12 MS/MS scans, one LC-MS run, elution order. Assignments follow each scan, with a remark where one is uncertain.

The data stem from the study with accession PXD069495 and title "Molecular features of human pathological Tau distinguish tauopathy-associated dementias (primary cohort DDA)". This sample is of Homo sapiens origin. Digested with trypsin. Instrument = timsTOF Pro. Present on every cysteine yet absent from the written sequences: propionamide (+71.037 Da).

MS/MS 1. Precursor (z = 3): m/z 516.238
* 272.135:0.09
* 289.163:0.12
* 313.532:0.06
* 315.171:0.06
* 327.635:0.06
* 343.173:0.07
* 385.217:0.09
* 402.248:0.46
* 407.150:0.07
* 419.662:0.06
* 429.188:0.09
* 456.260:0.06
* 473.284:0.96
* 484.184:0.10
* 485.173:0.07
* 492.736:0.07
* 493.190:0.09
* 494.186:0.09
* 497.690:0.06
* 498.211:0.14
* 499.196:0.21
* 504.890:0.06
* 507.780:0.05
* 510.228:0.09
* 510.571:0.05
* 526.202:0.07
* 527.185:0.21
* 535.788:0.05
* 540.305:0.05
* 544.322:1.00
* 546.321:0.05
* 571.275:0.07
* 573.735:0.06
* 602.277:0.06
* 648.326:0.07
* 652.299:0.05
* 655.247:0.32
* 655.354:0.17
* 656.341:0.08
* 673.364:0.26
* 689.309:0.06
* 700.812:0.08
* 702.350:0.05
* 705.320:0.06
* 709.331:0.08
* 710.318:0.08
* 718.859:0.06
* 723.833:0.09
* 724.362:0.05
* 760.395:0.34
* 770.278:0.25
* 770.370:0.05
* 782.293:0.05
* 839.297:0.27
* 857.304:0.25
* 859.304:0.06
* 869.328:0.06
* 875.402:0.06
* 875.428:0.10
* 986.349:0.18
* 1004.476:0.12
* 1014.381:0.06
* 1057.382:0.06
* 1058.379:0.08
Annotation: y2 +NR 289.16, y3 +I 402.25, y4 +A 473.28, y5 +A 544.32, y6 +E 673.36, y7 +S 760.40, y8 +D 875.43, y11^2+ +YHQ 652.30, b3 +QN[+0.9840]Y 407.15, y2-NH3 272.14, y3-NH3 385.22, y4-NH3 456.26, y6-H2O 655.35, y6-NH3 656.34, y12-H2O^2+ 700.81, b4-H2O 526.20, b4-NH3 527.19, b5-NH3 655.25, b5-H2O^2+ 327.64, b6-NH3 770.28, b7-NH3 857.30, b8-NH3 986.35, b8-H2O^2+ 493.19, b9-NH3 1057.38, parent-H2O^3+ 510.23, internal YHQ 429.19
Proposed peptides:
  QN[+0.9840]YHQDSEAAINR - strong, 85%
  QNYHQ[+0.9840]DSEAAINR - very weak, 10%
The doubt is over which residue is modified.
Modifications: deamidation on N2
Calculated mass: 1545.6808 Da
Share of listed intensity explained: 66%
Order taken from the database: Q1-N2, H4-Q5, N12-R13

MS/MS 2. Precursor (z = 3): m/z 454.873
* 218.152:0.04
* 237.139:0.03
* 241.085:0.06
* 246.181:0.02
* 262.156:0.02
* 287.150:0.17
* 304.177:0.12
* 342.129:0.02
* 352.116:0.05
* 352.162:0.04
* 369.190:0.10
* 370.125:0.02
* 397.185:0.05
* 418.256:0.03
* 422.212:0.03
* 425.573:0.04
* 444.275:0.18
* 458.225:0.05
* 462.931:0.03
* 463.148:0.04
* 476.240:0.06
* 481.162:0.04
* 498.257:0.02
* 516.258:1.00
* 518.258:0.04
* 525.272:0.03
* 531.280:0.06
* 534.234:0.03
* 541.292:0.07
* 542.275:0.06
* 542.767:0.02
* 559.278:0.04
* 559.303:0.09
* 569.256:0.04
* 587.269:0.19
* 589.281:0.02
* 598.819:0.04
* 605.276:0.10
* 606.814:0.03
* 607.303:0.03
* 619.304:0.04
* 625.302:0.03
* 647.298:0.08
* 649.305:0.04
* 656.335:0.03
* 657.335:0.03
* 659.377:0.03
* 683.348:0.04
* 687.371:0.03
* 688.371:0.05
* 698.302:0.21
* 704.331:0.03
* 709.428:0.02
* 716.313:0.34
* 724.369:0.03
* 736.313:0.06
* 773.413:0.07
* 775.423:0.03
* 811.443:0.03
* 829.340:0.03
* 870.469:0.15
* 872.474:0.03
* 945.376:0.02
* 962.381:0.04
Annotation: y2 +AK 218.15, y4 +EE 476.24, y5 +E[-18.0106] 587.27, y6 +E 716.31, y8 +DM 962.38, b2 +FR 304.18, b4 +PD 516.26, b5 +M 647.30, y4-H2O 458.23, y5-H2O 569.26, y6-H2O 698.30, y7-H2O 829.34, b2-NH3 287.15, a5 619.30, internal EE[-18.0106] 241.09, internal EE[-18.0106]E-H2O 352.12, internal RPD 369.19, internal EE[-18.0106]E 370.13
Proposed peptides:
  FRPDMEE[-18.0106]EEAK - weak, 45%
  FRPDME[-18.0106]EEEAK - very weak, 25%
  FRPDMEEE[-18.0106]EAK - very weak, 10%
  FRPDMEEEE[-18.0106]AK - very weak, 10%
The doubt is over which residue is modified.

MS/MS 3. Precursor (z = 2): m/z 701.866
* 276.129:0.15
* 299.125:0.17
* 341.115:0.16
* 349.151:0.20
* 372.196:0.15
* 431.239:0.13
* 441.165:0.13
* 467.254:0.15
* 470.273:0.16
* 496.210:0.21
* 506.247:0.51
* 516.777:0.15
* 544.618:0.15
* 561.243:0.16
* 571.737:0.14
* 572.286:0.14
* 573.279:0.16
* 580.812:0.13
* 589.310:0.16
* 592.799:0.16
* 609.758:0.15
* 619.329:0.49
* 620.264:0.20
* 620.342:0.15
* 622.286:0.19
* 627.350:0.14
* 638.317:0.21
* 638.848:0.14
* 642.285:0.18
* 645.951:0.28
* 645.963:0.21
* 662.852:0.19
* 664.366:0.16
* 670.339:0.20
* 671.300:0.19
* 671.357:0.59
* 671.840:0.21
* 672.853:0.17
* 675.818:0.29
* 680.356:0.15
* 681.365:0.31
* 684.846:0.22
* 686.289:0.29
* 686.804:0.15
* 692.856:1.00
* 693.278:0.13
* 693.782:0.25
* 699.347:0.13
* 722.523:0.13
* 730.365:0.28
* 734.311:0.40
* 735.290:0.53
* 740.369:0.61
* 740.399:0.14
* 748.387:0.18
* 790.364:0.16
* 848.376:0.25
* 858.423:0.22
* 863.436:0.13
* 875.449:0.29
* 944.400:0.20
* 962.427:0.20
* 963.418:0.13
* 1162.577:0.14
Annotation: y4 506.25, y5 +L 619.33, y7 +QQ 875.45, y8^2+ +R[+0.9840] 516.78, y6-NH3 730.37, y7-NH3 858.42, y9-H2O^2+ 572.29, b5-H2O 638.32, parent-H2O^2+ 692.86
Proposed peptides:
  QLER[+0.9840]QQLETEK - very weak, 35%

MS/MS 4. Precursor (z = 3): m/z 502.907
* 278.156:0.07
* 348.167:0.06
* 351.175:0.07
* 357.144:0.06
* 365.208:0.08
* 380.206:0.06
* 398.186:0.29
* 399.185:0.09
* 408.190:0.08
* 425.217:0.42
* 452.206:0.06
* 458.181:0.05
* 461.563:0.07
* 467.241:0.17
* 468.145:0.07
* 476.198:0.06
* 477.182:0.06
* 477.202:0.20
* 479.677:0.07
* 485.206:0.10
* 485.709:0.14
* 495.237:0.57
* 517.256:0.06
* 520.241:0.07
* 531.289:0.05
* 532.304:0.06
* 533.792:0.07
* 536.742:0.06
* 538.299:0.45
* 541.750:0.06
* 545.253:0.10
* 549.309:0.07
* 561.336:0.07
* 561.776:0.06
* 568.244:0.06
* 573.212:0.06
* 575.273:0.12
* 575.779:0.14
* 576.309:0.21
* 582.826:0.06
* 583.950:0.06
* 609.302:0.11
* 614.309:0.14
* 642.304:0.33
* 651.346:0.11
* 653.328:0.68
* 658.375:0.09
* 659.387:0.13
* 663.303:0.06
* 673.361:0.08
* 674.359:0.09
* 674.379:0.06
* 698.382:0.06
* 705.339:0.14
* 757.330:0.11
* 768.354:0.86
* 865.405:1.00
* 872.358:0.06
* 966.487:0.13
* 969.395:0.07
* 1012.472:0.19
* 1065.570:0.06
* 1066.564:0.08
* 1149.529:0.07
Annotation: y3 +SYR 425.22, y4 +L 538.30, y5 +D 653.33, y6 +D 768.35, y7 +P 865.41, y8 +F 1012.47, y9 +H 1149.53, y9^2+ 575.27, y11^2+ +PY 705.34, b4 495.24, b5 +F 642.30, b8 +PDD 969.40, b8^2+ 485.21, b9^2+ +L 541.75, y3-NH3 408.19, b8-H2O^2+ 476.20, a4 467.24, a5 614.31, internal PYHF 545.25, internal PYHFPD 757.33, y9^2+ M+1 575.78
Proposed peptides:
  PPYHFPDDLSYR - very strong, 99%
Modifications: none
Calculated mass: 1505.6939 Da
Share of listed intensity explained: 62%
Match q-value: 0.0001
Order taken from the database: P2-Y3, S10-R12

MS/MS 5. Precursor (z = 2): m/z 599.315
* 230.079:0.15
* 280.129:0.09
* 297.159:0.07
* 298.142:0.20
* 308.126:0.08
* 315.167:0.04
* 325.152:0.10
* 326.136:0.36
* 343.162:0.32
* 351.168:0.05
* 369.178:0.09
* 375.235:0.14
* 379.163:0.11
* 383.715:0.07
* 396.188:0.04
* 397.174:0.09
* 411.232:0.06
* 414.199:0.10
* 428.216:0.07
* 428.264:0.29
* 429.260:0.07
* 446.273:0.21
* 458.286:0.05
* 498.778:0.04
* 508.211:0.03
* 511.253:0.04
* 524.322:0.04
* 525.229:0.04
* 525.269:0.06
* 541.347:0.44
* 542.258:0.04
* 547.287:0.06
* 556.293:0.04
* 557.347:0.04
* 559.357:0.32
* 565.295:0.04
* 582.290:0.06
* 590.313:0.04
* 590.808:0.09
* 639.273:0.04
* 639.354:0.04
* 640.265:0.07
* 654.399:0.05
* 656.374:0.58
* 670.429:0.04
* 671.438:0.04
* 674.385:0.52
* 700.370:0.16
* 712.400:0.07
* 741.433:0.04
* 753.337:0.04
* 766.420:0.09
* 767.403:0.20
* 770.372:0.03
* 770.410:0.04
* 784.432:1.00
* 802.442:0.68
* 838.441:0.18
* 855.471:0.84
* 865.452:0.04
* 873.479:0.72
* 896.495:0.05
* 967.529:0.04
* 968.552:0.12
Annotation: -
Proposed peptides: no peptide assigned

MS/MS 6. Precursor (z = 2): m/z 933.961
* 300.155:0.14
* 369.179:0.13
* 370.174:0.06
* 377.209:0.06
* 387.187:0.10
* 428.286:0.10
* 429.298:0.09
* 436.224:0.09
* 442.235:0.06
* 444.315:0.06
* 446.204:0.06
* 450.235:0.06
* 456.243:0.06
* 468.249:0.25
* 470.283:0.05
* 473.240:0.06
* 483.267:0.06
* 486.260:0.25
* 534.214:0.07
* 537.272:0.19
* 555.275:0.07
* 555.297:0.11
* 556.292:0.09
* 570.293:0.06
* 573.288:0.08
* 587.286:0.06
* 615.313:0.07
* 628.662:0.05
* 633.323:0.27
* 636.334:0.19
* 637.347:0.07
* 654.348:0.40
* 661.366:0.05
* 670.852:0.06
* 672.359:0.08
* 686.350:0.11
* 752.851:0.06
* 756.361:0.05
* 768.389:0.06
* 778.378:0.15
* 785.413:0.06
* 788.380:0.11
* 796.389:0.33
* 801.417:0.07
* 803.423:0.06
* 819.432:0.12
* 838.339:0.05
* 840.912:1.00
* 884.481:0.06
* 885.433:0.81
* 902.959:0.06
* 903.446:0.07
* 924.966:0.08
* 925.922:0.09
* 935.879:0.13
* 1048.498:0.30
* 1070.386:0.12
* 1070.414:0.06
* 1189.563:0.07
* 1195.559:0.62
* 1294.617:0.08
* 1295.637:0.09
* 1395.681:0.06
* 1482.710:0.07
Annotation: y3 +TEK 377.21, y8 788.38, y9 +P 885.43, y10 +Y 1048.50, y11 +F 1195.56, y12 +V 1294.62, y13 +T 1395.68, y14 +S 1482.71, y16^2+ +PT 840.91, b6 573.29, b7 +V 672.36, b8 +F 819.43, b6-H2O 555.28, b7-H2O 654.35, b8-H2O 801.42, parent-H2O^2+ 924.97, internal PTST 387.19, internal PTSTV 486.26, internal PTSTVF 633.32
Proposed peptides:
  SVPTSTVFYPS[-18.0106]DGVATEK - very weak, 35%
  SVPTSTVFYPSD[-18.0106]GVATEK - very weak, 35%
  SVPTSTVFYPSDGVAT[-18.0106]EK - very weak, 15%
  SVPTSTVFYPSDGVATE[-18.0106]K - very weak, 5%
The doubt is over which residue is modified.

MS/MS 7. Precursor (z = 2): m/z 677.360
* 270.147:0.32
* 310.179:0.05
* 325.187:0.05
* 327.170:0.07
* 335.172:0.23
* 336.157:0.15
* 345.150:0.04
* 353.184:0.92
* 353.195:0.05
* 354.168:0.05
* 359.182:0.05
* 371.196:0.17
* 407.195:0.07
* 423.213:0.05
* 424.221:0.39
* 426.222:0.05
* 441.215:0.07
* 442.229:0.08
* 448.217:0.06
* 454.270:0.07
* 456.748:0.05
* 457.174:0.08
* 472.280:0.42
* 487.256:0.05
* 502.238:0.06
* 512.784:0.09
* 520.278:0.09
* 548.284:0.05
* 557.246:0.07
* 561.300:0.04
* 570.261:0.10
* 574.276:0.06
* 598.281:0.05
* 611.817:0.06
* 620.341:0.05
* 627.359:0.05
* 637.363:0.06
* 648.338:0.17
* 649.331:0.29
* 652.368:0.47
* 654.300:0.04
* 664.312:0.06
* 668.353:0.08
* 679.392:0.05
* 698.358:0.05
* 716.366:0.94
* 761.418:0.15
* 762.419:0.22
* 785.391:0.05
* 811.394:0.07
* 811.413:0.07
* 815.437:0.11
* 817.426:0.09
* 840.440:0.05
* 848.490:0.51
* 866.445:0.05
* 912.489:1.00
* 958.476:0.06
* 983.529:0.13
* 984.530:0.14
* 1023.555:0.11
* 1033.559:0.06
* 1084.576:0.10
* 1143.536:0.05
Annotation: y4 472.28, y6 +PM[+15.9949] 716.37, y7 +V 815.44, y8 +P 912.49, y8^2+ 456.75, y9 +A 983.53, y10 +T 1084.58, b2 +[+27.9949]-LQ 270.15, b3 +T 371.20, b4 +A 442.23, y4-H2O 454.27, y6-CH4SO 652.37, y6-H2O 698.36, y8-CH4SO 848.49, b3-H2O 353.18, b3-NH3 354.17, b4-H2O 424.22, b6-H2O 620.34, parent-H2O^2+ 668.35, internal PM[+15.9949]PD 457.17, internal PM[+15.9949]PDL 570.26, y9 M+1 984.53
Proposed peptides:
  [+27.9949]-LQTAPVPM[+15.9949]PDLK - moderate, 65%
  [+27.9949]-LQTAPVP[+15.9949]MPDLK - very weak, 20%
The doubt is over which residue is modified.

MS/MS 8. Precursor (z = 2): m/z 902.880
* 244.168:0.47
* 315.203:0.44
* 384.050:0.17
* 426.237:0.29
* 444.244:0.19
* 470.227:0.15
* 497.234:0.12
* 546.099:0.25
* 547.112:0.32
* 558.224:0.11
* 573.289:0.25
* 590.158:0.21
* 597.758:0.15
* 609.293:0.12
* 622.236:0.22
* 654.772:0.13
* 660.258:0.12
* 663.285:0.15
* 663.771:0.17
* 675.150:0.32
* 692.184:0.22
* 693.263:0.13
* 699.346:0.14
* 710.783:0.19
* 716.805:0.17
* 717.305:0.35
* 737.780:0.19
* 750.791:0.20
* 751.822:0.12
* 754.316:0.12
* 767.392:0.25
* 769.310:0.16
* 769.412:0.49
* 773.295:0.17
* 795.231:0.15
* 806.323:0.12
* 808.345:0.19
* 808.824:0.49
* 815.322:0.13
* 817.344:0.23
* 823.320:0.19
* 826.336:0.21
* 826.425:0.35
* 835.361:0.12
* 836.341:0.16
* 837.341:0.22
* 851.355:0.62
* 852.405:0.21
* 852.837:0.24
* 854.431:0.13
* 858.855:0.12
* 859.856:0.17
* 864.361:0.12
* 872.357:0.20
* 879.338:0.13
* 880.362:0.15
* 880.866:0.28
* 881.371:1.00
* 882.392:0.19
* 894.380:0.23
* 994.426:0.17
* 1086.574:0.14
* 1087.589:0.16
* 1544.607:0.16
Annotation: y2 +PK 244.17, y3 +A 315.20, y4 +E 444.24, y5 +E 573.29, y7 +PV 769.41, b4 546.10, b5 +E 675.15, y4-H2O 426.24, y14-NH3^2+ 858.86, parent-NH3^2+ 894.38
Proposed peptides:
  AEEYEFLTPVEEAPK + an iron(III) ion in place of three protons (+52.911 Da) (site open) - strong, 90%

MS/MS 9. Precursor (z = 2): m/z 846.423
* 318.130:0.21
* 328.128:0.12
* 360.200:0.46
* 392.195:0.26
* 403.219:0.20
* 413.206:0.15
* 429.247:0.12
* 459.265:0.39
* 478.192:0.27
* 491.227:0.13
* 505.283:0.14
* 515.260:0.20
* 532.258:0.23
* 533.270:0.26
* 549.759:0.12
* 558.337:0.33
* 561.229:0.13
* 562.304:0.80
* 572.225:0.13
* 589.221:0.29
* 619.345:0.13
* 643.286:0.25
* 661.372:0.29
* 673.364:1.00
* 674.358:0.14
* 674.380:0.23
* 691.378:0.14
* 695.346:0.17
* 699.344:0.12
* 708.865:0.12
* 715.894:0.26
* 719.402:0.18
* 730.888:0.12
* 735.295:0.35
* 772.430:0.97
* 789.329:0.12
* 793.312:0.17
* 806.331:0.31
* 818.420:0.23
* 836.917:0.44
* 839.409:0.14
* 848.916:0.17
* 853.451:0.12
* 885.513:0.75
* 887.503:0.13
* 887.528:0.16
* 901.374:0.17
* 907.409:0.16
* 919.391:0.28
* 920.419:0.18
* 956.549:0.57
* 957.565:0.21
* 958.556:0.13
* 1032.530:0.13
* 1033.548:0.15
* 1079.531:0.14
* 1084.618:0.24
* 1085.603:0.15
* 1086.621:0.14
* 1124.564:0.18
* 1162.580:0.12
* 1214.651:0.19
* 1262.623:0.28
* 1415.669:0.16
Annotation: y3 +ANR 360.20, y4 +V 459.27, y5 +V 558.34, y6 +D 673.36, y7 +V 772.43, y8 +I 885.51, y9 +A 956.55, y10 +Q 1084.62, b5 478.19, b7 +EQ 735.30, b8 +A 806.33, b6-H2O 589.22, parent-H2O^2+ 836.92
Proposed peptides:
  GFGTDEQAIVDVVANR at M+1 - strong, 90%
Modifications: none
Calculated mass: 1689.8322 Da
Share of listed intensity explained: 40%
Order taken from the database: G1-D5, A14-R16

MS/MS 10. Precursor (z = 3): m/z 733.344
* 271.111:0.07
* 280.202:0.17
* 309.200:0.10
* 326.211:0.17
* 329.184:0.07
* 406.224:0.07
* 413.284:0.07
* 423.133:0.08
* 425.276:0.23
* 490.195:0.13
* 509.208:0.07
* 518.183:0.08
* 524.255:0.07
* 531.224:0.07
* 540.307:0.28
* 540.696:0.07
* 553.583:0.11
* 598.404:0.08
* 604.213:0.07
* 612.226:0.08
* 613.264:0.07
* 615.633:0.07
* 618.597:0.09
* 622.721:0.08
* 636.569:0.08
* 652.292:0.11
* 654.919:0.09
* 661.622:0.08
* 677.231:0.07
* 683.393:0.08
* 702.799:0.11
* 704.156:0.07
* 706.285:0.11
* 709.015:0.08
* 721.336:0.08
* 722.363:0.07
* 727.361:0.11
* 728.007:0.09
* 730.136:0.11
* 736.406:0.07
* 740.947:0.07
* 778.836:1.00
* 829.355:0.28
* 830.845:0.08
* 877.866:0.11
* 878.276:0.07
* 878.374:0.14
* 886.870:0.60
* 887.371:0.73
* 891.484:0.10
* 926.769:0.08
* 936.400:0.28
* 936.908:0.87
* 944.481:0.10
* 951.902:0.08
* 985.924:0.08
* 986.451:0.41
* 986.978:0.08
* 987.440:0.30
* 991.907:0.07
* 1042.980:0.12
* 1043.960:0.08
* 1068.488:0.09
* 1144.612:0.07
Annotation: y8 987.44, y14^2+ 829.36, b5 540.31
Proposed peptides:
  VLEPTSTHESEHQSGAWCK at M+1 - very weak, 35%

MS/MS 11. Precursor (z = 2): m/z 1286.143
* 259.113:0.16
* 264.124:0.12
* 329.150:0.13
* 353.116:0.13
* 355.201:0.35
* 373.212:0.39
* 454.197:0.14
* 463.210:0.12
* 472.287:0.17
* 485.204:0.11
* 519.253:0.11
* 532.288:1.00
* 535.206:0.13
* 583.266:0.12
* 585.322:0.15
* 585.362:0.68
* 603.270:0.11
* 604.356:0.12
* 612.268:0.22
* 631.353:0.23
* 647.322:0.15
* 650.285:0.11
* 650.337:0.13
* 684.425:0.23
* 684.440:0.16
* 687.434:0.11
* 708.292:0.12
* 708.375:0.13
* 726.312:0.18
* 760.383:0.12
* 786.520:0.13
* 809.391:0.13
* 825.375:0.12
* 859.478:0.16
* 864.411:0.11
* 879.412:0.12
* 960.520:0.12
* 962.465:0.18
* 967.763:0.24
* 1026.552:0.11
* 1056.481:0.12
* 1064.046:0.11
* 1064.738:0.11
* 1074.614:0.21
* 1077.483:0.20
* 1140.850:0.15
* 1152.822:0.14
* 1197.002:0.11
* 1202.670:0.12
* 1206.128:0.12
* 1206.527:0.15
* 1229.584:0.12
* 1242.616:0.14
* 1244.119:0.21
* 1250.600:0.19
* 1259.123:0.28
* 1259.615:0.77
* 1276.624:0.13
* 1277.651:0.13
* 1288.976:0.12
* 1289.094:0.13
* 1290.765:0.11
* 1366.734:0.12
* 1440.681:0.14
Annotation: y5 585.36, y6 +V 684.43, y9 +YQV 1074.61, y10 +Q 1202.67, y20^2+ 1229.58, b6 760.38, b8 +MA 962.47, b9 +D 1077.48, b10 +Q[+0.9840] 1206.53, y3-H2O 355.20, internal QYQV 519.25
Proposed peptides:
  LEQLFEMADQ[+0.9840]YQYQVVLVEPK - weak, 55%
  LEQLFEMADQYQYQVVLVEPK at M+1 - very weak, 20%
  LEQLFEMADQYQ[+0.9840]YQVVLVEPK - very weak, 10%

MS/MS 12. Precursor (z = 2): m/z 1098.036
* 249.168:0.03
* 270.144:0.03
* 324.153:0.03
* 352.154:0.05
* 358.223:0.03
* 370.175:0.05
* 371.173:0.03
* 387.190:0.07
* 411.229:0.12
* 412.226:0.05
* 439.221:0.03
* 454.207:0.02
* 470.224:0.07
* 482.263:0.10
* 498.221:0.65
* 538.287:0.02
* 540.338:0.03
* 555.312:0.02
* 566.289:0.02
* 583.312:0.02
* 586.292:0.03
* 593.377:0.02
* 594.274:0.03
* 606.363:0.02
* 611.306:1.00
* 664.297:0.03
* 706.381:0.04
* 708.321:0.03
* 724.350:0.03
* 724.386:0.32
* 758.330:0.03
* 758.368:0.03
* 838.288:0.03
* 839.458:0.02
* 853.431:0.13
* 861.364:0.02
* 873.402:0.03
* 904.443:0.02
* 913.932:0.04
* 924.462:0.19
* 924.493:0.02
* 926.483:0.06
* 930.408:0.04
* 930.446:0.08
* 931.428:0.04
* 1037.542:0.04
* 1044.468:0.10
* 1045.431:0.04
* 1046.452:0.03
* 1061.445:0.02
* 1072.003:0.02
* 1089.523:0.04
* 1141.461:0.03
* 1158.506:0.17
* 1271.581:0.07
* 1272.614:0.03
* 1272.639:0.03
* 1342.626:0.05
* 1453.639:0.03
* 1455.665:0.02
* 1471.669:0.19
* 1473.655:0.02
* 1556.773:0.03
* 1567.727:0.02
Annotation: -
Proposed peptides: unidentified